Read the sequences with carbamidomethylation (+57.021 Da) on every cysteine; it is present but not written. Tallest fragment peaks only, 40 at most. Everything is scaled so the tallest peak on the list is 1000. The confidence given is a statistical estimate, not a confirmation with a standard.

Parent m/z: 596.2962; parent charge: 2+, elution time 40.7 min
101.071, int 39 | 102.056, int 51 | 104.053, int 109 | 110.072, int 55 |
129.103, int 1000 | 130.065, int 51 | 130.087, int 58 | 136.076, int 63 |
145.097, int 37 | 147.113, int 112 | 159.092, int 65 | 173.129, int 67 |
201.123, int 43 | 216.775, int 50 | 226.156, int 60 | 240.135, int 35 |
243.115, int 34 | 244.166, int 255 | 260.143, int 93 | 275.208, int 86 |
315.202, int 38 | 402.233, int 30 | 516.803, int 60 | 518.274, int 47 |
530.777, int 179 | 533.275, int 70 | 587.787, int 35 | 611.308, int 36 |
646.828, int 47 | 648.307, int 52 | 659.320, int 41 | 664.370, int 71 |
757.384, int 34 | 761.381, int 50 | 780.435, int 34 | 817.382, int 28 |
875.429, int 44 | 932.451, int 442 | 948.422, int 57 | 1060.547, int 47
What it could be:
1. MKGNLDMSAPK | confident, 99%
Modified residues: none
Mass error: -0.8 ppm
Share of listed intensity explained: 74%
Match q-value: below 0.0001
Protein: AHNAK nucleoprotein (Ahnak, E9Q616)
Peak assignments:
104.05	immonium M
129.10	y1-18
130.09	y1-17
147.11	y1
226.16	y2-18
243.12	b2-17
244.17	y2
260.14	b2
315.20	y3
402.23	y4
530.78	y10(2+)
533.28	y5
587.79	prec-17(2+)
648.31	y6
659.32	b6
761.38	y7
875.43	y8
932.45	y9
948.42	b9
1060.55	y10

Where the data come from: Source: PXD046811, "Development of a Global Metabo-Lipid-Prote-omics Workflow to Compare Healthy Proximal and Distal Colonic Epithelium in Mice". Sample: Mus musculus. Experimental condition: genotype: wild type; health: healthy. The digesting enzyme was trypsin. Which instrument and fragmentation? Q Exactive HF-X and HCD.